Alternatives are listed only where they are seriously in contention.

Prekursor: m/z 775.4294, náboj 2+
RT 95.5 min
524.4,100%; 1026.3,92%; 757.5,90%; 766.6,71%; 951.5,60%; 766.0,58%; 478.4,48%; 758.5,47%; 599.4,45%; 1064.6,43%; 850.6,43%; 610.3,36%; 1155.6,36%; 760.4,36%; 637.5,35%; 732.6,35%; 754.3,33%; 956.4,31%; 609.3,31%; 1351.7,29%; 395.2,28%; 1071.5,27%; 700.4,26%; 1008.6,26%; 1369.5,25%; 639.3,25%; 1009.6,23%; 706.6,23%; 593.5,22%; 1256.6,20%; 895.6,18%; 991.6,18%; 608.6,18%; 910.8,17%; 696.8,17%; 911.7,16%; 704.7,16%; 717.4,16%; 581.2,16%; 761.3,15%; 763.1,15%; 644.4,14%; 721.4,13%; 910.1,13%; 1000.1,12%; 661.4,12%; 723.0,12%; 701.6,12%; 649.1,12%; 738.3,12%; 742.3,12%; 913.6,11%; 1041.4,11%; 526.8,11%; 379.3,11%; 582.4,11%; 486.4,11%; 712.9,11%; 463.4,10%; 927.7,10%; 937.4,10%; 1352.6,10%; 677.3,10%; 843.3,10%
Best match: DEQLLTNVLETLR[Label:13C(6)]
Assignment confidence: very strong, 99%
Mods: a heavy SILAC label on R13
Backbone bonds with an ion: 8 of 12
From protein: Cleavage and polyadenylation specificity factor subunit 2 (Cpsf2, O35218)
Position in protein: 216-228
Organism: Mus musculus
Neutral mass: 1548.844 Da
Annotated peaks: y4 = 524.4, b9 = 1026.3, parent-H2O 2+ = 766.6, y8 = 951.5, b5 = 599.4, y9 = 1064.6, y7 = 850.6, b10 = 1155.6, y5 = 637.5, b12-H2O = 1351.7, y3 = 395.2, b6 = 700.4, b9-H2O = 1008.6, b12 = 1369.5, b11 = 1256.6, b8-H2O = 895.6, b5-H2O = 581.2, b8 = 913.6, b4 = 486.4, b12-H2O iso1 = 1352.6

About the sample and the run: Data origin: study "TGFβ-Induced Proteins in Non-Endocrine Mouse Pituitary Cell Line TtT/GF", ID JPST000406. The sample derives from Mus musculus. Experimental condition: strain: TtT/GF; material: cultured cells; silac mix: vehicle (light) and SB431542 TGFβ receptor I inhibitor (heavy); fraction: fraction 2. The proteins had been digested by trypsin. Data were collected on LTQ Orbitrap. Fragment masses are of low resolution, good to about 0.5 m/z.